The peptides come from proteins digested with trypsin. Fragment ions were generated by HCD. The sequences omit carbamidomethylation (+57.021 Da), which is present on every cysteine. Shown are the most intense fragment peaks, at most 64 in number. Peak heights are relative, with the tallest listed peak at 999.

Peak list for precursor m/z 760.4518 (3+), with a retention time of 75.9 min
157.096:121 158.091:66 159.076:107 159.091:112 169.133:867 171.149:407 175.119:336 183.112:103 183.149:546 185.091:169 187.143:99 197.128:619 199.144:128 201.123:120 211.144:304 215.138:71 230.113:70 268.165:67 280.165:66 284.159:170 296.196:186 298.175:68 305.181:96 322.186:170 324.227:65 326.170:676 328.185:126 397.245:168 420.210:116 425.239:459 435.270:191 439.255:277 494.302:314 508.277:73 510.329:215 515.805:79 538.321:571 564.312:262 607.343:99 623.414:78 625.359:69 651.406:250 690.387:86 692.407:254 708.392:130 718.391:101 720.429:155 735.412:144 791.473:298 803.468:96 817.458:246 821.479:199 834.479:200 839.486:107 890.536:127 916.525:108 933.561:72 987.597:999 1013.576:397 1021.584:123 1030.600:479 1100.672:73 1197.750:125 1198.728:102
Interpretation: not identified
Precursor neutral mass: 2278.334 Da